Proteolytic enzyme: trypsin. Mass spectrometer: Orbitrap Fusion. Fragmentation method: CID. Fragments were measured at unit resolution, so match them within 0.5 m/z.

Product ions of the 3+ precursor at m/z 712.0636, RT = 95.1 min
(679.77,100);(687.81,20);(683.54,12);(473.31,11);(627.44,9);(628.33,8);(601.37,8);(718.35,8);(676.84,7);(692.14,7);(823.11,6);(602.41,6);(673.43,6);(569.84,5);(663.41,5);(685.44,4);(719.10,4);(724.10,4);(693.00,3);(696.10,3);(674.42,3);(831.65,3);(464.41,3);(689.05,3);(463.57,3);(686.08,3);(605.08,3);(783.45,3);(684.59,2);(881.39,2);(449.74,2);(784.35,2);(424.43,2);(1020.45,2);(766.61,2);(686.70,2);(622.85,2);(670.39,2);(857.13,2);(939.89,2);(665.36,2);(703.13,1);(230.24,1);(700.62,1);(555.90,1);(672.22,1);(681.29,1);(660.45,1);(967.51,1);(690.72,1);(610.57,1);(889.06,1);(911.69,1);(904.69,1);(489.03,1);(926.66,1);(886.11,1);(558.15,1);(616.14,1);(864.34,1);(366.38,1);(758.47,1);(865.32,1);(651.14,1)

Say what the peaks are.
- y3, 601.37
- y5, 881.39
- y8++, 605.08
- b6++, 569.84
- b7++, 627.44
- y5-H3PO4, 783.45
- y6-H3PO4++, 449.74
- b9-H3PO4++, 718.35
- prec-H3PO4+++, 679.77

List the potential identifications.
[+229.1629]-EK[+229.1629]PLPDDIS[+79.9663]PQK[+229.1629] (confidence 0.99)